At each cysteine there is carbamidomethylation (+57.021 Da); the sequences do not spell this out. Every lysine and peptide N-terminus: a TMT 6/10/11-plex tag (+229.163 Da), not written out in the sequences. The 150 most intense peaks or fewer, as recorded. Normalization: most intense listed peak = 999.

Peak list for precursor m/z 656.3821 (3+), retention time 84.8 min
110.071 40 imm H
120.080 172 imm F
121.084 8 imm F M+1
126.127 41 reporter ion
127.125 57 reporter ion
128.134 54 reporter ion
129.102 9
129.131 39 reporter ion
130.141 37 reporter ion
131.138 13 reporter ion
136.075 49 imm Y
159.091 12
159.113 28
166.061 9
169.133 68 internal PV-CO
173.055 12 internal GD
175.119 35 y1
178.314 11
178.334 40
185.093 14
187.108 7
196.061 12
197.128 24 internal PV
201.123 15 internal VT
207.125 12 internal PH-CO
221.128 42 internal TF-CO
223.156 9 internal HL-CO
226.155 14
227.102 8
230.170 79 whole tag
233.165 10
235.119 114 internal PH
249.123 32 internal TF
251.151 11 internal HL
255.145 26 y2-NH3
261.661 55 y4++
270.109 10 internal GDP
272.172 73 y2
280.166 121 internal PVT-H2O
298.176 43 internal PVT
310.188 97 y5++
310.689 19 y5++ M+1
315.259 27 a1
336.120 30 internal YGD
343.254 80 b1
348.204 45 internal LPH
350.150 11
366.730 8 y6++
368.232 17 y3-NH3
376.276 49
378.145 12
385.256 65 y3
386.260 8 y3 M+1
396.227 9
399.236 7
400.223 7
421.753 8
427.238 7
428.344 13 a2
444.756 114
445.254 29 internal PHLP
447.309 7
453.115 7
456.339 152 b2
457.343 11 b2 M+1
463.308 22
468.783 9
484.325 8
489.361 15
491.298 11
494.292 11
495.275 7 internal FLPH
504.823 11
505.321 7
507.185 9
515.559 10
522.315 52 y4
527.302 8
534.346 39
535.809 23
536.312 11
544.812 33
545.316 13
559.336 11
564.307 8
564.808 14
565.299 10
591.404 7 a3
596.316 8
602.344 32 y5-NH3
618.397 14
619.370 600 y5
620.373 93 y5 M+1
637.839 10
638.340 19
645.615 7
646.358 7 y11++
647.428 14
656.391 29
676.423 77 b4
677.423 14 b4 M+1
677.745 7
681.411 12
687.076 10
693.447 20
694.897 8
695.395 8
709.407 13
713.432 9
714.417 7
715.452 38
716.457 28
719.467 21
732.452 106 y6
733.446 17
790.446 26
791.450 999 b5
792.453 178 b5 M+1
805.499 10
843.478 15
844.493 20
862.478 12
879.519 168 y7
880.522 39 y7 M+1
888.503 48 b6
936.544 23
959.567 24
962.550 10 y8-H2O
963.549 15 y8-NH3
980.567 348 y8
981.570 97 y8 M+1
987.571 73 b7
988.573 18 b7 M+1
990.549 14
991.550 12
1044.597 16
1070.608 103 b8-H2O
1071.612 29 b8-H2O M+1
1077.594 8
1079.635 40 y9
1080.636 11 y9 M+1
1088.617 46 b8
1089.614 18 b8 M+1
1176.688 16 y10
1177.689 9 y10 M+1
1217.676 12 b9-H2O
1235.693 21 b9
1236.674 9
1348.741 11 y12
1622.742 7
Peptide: IIYGDPVTFLPHLPR (prob. 99%)
Mods: only the fixed ones
Molecular formula: C92[13C]4H148N21[15N]O22
Bond coverage: 14 of 14

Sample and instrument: Sample organism: Homo sapiens. Sample conditions: material: cultured cells. Peptides were generated by digestion with trypsin. Fragment spectra were generated by HCD and measured on Orbitrap Fusion Lumos.